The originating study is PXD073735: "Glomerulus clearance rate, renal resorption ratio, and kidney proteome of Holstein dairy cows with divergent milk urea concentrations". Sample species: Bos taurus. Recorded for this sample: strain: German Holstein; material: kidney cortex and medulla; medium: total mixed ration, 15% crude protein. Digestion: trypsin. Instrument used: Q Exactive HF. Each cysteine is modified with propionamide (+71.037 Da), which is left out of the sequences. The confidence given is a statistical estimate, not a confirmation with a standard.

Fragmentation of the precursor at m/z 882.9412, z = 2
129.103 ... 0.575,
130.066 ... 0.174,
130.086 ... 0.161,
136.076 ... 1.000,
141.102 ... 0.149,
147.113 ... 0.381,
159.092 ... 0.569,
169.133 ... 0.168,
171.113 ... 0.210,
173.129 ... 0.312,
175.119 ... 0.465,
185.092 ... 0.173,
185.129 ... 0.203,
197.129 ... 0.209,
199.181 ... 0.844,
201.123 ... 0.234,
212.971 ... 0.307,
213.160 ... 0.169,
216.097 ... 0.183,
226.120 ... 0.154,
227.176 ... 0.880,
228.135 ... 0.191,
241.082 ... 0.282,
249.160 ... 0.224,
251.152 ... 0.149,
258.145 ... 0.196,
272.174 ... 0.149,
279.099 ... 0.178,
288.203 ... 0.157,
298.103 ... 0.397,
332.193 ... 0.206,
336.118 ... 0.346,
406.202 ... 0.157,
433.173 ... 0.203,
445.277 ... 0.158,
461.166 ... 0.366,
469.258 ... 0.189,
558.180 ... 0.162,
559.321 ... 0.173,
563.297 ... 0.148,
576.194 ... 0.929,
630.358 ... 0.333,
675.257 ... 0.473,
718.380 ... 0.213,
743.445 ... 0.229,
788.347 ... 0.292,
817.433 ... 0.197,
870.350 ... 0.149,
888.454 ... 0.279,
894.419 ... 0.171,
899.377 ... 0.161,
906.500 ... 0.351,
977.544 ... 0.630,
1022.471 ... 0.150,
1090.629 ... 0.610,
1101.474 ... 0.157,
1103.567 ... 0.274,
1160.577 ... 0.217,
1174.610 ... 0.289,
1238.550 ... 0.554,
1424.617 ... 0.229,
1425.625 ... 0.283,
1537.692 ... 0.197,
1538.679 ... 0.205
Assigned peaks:
* 147.113 = y1 +K
* 332.193 = y3 +GQ
* 445.277 = y4 +I
* 559.321 = y5 +N
* 630.358 = y6 +A
* 743.445 = y7 +L
* 906.500 = y8 +Y
* 977.544 = y9 +A
* 1090.629 = y10 +I
* 241.082 = b2 +EQ(-nh3)
* 298.103 = b3 +G
* 461.166 = b4 +Y
* 576.194 = b5 +D
* 675.257 = b6 +V
* 788.347 = b7 +I
* 129.103 = y1-H2O
* 130.086 = y1-NH3
* 258.145 = y2-NH3
* 558.180 = b5-H2O
* 433.173 = a4
* 336.118 = int. GYD
* 136.076 = imm. Y
Suggested sequence: EQ(-nh3)GYDVIAYLANIGQK (confidence 0.75); alternatively something else (confidence 0.25)